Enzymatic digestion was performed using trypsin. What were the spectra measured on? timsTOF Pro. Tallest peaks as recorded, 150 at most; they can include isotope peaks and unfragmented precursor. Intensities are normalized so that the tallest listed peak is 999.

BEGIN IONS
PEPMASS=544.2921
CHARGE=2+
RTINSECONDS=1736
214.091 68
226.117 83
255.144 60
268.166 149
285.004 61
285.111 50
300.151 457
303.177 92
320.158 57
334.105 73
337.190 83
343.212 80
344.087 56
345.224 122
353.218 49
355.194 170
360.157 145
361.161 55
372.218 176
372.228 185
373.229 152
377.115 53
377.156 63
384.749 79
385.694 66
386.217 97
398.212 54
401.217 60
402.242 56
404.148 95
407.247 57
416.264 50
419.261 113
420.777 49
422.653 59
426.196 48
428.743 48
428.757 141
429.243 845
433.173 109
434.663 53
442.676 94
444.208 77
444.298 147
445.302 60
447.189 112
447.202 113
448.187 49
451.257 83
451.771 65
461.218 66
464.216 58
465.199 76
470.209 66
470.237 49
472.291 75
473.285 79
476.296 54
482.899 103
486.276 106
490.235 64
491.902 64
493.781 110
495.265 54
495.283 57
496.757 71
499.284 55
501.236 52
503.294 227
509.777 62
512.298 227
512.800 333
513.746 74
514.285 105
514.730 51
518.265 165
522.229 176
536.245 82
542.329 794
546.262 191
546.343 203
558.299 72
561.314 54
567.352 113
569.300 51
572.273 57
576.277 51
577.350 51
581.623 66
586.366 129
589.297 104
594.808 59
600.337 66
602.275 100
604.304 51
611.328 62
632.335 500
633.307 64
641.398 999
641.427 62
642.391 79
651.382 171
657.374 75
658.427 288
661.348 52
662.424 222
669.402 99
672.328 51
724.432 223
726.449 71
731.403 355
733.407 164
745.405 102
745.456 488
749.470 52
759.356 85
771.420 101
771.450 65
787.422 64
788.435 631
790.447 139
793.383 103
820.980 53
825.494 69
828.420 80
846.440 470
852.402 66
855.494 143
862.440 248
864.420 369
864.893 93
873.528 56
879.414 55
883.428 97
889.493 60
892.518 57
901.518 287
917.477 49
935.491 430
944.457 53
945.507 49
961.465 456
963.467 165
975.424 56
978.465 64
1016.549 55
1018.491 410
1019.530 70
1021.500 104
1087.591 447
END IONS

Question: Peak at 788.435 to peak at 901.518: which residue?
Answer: The gap equals 113.083 and corresponds to leucine or isoleucine (L/I), which has a residue mass of 113.084.

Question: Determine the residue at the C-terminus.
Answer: Lysine, symbol K.

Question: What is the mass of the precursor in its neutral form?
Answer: Using (m/z − 1.00728) × 2, the mass is 1086.570 Da.

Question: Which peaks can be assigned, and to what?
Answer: 372.23 y4, 429.24 y5, 542.33 y6, 641.40 y7, 788.44 y8, 901.52 y9, 451.26 y9++, 1016.55 y10, 300.15 b3, 447.19 b4, 546.26 b5, 355.19 y4-NH3, 724.43 y8-CH4SO, 771.42 y8-NH3, 419.26 y9-CH4SO++, 518.27 a5, 512.30 parent-CH4SO++, 226.12 int PGA, 268.17 int LGP

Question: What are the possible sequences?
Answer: ADIM[+15.9949]VLGPGAK (confidence 99%)

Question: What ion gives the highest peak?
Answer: m/z 641.398, ion y7, the last 7 residues (VLGPGAK), charge 1+.

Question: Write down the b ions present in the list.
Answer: b3, b4 and b5.

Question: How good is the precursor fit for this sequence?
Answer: m/z calculated: 544.2944. Resulting error: -4.3 ppm.

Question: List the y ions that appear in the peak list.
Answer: y4, y5, y6, y7, y8, y9 and y10.